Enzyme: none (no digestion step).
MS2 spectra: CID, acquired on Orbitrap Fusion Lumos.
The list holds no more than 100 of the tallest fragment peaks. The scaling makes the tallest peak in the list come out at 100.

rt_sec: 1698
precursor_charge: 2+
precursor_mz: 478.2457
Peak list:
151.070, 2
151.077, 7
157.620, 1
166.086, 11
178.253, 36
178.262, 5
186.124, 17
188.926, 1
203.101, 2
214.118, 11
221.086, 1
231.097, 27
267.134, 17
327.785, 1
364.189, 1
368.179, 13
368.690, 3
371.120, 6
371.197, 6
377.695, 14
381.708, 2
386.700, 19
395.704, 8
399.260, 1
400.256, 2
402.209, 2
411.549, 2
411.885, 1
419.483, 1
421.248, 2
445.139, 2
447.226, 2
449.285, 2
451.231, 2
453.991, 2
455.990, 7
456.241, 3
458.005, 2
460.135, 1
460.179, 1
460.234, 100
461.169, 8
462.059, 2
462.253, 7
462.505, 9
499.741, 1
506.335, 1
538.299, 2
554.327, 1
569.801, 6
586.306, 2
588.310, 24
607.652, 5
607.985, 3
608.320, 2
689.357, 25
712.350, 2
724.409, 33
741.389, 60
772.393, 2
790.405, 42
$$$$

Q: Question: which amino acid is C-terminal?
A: Phenylalanine, F.

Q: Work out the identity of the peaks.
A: y1 +F 166.09 | y2 +T 267.13 | y3 +T 368.18 | y7 712.35 | b4 402.21 | b6 +SV 588.31 | b7 +T 689.36 | b8 +T 790.41 | b8^2+ 395.70 | b8-18 772.39 | b8-18^2+ 386.70

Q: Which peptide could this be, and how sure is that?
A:
- SRASSVTTF - very strong, 99%

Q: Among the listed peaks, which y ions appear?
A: y1, y2, y3 and y7.

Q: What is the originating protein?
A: Cysteine-rich protein 2 (CRIP2, P52943), residues 111 to 119.

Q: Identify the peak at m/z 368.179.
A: Peak m/z 368.179 -> y3: the last 3 residues (TTF), charge 1+.

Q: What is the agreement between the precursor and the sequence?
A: With a calculated m/z of 478.2458, the error comes to -0.2 ppm.